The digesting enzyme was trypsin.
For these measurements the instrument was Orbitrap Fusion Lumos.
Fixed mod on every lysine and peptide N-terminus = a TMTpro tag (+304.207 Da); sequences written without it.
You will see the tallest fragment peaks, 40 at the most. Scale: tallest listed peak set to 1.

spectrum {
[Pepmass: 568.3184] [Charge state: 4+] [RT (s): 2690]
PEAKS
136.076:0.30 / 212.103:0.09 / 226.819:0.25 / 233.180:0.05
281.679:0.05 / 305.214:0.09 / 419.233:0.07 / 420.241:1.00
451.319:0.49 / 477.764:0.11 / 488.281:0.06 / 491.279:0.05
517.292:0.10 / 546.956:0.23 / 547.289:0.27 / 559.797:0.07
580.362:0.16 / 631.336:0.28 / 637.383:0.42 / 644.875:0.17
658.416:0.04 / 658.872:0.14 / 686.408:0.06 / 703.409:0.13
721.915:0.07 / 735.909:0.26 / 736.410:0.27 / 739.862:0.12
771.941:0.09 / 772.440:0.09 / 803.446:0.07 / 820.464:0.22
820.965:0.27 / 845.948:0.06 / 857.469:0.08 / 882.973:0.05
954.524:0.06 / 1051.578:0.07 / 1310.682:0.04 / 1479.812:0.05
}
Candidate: DPNPHVRPVPGYGEK [confident]
Modified residues: only the fixed ones
Chemical formula: C90[13C]14H162N24[15N]4O28
Intensity explained: 76%
Bonds covered: 11 of 14
Stretches of unproven order: V6-V9
Matched peaks: Imm-Y 136.08 | int(PN) 212.10 | y2-H2O++ 281.68 | cleaved tag 305.21 | b1 420.24 | y1 451.32 | y6++ 477.76 | b2 517.29 | y2 580.36 | b3 631.34 | y3 637.38 | y9-H2O++ 644.88 | b9++ 658.87 | int(PHVRPV) 686.41 | y10++ 703.41 | b11++ 735.91 | b11++ M+1 736.41 | y11++ 771.94 | y11++ M+1 772.44 | y12++ 820.46 | y12++ M+1 820.97 | b13++ 845.95 | y5 857.47 | y6 954.52